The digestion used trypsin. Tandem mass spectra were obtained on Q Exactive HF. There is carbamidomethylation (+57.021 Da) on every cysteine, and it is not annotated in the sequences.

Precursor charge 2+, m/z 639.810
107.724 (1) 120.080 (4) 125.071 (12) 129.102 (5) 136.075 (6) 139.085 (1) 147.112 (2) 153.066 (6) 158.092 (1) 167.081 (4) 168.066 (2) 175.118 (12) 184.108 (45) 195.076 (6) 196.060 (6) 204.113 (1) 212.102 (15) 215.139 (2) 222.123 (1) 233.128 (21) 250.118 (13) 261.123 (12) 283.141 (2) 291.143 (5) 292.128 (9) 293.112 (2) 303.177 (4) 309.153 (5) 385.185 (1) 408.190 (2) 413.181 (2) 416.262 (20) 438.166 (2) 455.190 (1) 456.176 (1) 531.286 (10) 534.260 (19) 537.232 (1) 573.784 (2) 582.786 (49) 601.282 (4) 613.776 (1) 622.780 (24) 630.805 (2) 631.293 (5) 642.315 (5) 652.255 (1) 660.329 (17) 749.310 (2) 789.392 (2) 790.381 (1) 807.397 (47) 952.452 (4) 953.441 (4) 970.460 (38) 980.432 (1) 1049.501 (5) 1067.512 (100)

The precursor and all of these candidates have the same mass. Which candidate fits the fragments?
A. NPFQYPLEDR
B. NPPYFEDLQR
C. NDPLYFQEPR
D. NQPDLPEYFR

Result: B, NPPYFEDLQR. The counts of b and y ions that match are 5 for A, 12 for B, 2 for C and 3 for D.

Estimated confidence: firm, 99%
Labelled peaks:
mz,ion
175.118,y1+
303.177,y2+
416.262,y3+
531.286,y4+
660.329,y5+
807.397,y6+
970.460,y7+
1067.512,y8+
534.260,y8++
582.786,y9++
212.102,b2+
309.153,b3+
158.092,y1-NH3+
642.315,y5-H2O+
789.392,y6-H2O+
952.452,y7-H2O+
953.441,y7-NH3+
1049.501,y8-H2O+
573.784,y9-H2O++
195.076,b2-NH3+
291.143,b3-H2O+
292.128,b3-NH3+
455.190,b4-NH3+
184.108,a2+
630.805,p-H2O++
631.293,p-NH3++
233.128,internal PY-CO
261.123,internal PY
408.190,internal PYF
537.232,internal PYFE
652.255,internal PYFED
749.310,internal PPYFED
120.080,immonium F
136.075,immonium Y